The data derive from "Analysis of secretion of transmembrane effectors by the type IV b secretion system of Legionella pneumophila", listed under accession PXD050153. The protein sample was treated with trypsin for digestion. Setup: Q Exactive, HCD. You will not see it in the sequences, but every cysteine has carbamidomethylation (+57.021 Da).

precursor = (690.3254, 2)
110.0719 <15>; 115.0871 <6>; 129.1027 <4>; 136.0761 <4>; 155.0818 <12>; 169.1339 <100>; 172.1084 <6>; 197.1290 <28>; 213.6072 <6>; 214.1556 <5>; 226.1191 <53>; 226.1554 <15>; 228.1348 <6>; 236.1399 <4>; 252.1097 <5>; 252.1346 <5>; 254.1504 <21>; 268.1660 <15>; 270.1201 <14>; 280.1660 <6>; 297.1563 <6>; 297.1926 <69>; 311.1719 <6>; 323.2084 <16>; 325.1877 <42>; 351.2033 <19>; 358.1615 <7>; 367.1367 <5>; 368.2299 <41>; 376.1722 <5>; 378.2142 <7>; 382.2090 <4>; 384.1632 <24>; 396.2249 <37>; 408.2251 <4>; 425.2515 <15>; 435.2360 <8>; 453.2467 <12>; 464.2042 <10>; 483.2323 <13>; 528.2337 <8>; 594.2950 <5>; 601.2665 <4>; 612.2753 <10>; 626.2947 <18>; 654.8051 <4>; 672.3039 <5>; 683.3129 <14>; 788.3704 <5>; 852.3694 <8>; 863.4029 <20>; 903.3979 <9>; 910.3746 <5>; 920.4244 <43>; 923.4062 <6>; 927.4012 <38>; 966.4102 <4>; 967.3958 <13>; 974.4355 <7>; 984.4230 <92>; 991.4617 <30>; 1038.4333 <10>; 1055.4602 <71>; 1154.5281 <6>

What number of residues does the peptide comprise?
It has 14 residues.

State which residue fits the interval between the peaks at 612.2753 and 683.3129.
A difference of 71.0376 is observed; it matches alanine (A), residue mass 71.0371.

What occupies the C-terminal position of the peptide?
N, asparagine.

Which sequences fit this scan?
AGPVAGPM(+15.99)AEVNHN, probability 99%

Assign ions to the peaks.
110.0719 -> Imm-H, 155.0818 -> internal GP, 169.1339 -> internal PV-CO, 197.1290 -> internal PV, 226.1191 -> b3, 228.1348 -> internal VAG, 252.1097 -> y2-H2O, 254.1504 -> internal GPV, 268.1660 -> internal PVA, 270.1201 -> y2, 297.1926 -> a4, 325.1877 -> b4, 367.1367 -> y3-NH3, 368.2299 -> a5, 378.2142 -> b5-H2O, 384.1632 -> y3, 396.2249 -> b5, 425.2515 -> a6, 435.2360 -> b6-H2O, 453.2467 -> b6, 464.2042 -> y8 2+, 483.2323 -> y4, 528.2337 -> y10 2+, 594.2950 -> y12-CH4SO 2+, 612.2753 -> y5, 626.2947 -> y12 2+, 654.8051 -> y13 2+, 683.3129 -> y6, 863.4029 -> y8-CH4SO, 910.3746 -> y8-NH3, 920.4244 -> y9-CH4SO, 927.4012 -> y8, 966.4102 -> y9-H2O, 967.3958 -> y9-NH3, 984.4230 -> y9, 991.4617 -> y10-CH4SO, 1038.4333 -> y10-NH3, 1055.4602 -> y10, 1154.5281 -> y11

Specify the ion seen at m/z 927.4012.
The signal at m/z 927.4012 corresponds to y8, namely the last 8 residues (PMAEVNHN), charge 1+.

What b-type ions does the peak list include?
b3, b4, b5 and b6.

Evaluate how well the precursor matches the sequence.
The error is +4.6 ppm relative to the theoretical m/z of 690.3223.

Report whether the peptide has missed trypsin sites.
No site was missed.